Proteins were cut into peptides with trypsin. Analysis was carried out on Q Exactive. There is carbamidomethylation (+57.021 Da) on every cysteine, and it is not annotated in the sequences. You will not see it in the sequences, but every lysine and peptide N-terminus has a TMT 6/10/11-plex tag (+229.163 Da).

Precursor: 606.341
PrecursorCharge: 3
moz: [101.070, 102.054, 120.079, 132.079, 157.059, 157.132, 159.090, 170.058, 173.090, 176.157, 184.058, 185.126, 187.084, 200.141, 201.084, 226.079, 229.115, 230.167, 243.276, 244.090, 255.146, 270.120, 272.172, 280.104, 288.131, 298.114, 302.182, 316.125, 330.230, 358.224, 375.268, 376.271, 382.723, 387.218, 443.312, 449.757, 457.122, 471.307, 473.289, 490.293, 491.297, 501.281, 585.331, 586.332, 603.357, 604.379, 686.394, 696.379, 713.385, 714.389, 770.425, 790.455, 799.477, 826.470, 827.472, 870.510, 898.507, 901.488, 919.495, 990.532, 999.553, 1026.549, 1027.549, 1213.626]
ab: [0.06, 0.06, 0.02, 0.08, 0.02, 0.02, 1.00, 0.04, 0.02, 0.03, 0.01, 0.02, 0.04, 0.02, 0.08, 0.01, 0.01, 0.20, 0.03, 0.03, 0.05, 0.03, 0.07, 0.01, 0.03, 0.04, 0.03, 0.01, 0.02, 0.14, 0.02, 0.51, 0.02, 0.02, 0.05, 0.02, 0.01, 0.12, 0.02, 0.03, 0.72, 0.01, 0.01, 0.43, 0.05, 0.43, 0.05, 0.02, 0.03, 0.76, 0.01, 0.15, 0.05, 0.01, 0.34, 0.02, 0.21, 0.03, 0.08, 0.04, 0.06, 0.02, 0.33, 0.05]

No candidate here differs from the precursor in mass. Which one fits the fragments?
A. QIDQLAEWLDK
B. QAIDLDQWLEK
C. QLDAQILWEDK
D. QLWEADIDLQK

A fits best.

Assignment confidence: 0.99
Fragment ions:
* 376.271 = y1
* 491.297 = y2
* 604.379 = y3
* 790.455 = y4
* 919.495 = y5
* 990.532 = y6
* 358.224 = b1
* 471.307 = b2
* 586.332 = b3
* 714.389 = b4
* 827.472 = b5
* 898.507 = b6
* 1027.549 = b7
* 1213.626 = b8
* 473.289 = y2-18
* 387.218 = y4-17^2
* 901.488 = y5-18
* 696.379 = b4-18
* 330.230 = a1
* 443.312 = a2
* 686.394 = a4
* 799.477 = a5
* 870.510 = a6
* 999.553 = a7
* 157.132 = int. LA-28
* 173.090 = int. AE-28
* 185.126 = int. LA
* 201.084 = int. AE
* 229.115 = int. ID
* 244.090 = int. DQ
* 288.131 = int. EW-28
* 298.114 = int. EW-18
* 316.125 = int. EW
* 101.070 = imm Q
* 102.054 = imm E
* 159.090 = imm W
* 230.167 = tag ion